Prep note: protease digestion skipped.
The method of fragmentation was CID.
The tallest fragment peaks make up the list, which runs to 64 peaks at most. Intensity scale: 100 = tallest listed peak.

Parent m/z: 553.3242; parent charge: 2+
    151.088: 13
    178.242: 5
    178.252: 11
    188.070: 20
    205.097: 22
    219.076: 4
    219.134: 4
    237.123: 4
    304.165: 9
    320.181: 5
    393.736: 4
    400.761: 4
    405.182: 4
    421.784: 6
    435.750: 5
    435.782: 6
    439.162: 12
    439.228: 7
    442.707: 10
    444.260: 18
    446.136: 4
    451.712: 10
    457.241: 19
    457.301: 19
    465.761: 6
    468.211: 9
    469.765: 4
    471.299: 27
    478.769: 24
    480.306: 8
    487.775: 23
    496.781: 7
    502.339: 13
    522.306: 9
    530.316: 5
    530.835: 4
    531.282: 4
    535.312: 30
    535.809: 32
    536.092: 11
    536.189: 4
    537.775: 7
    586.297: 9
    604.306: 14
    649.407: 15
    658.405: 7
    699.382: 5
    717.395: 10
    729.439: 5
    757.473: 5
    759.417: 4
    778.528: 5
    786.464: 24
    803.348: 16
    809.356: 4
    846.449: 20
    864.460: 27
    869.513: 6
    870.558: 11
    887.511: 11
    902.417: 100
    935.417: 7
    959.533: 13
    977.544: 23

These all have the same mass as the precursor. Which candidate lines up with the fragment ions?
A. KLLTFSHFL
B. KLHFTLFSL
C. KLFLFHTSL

C = KLFLFHTSL.

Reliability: 99%
Fragment annotation: 219.134 (y2), 320.181 (y3), 393.736 (b6++), 435.750 (b7-NH3++), 439.228 (y4-H2O), 444.260 (b7++), 457.241 (y4), 478.769 (b8-H2O++), 487.775 (b8++), 502.339 (b4), 586.297 (y5-H2O), 604.306 (y5), 649.407 (b5), 699.382 (y6-H2O), 717.395 (y6), 786.464 (b6), 846.449 (y7-H2O), 864.460 (y7), 887.511 (b7), 959.533 (y8-H2O), 977.544 (y8)